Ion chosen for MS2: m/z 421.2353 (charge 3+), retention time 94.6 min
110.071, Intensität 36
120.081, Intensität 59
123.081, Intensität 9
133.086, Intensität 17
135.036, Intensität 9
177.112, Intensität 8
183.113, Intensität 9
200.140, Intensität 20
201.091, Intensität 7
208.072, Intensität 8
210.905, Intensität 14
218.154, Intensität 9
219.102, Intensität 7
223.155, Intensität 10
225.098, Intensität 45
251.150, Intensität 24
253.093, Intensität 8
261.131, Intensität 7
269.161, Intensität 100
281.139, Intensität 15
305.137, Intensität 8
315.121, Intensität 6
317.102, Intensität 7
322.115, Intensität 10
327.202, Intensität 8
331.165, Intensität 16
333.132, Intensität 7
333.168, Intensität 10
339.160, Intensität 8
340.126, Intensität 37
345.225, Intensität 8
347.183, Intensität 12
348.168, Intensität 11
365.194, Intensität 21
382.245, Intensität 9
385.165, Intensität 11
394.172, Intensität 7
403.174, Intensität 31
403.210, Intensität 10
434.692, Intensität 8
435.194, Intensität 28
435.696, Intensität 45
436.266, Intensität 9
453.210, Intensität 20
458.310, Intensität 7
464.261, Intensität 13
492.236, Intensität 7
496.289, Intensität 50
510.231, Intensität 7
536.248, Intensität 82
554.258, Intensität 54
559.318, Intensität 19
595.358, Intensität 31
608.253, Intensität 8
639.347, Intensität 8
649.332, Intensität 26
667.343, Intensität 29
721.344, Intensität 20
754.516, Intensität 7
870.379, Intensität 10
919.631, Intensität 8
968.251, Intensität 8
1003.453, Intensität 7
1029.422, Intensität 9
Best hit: SHDLTLVNLHL
ID confidence: 0.99
Elemental formula: C56H92N16O17
Explained intensity: 52%
Cleavages seen: 8 of 10
Source protein: Endonuclease/exonuclease/phosphatase family domain-containing protein 1 (EEPD1, Q7L9B9)
Protein positions: 395-405
Neutral mass: 1260.684 Da
Stretches of unproven order: S1-H2, H10-L11
Marked peaks: 110.071 -> imm H | 225.098 -> b2 | 251.150 -> y2-18 | 253.093 -> int HD | 269.161 -> y2 | 322.115 -> b3-18 | 327.202 -> int LVN | 340.126 -> b3 | 365.194 -> int NLH | 382.245 -> y3 | 453.210 -> b4 | 464.261 -> int VNLH | 496.289 -> y4 | 536.248 -> b5-18 | 554.258 -> b5 | 595.358 -> y5 | 639.347 -> a6 | 649.332 -> b6-18 | 667.343 -> b6

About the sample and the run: The specimen is from Homo sapiens. The sample: material: primary tumor tissue (colon); clinical group: colorectal adenocarcinoma; extract: HLA class I peptides (W6/32 immunoprecipitation). The workflow contained no protease digestion step. The experiment used Orbitrap Ascend as its mass spectrometer.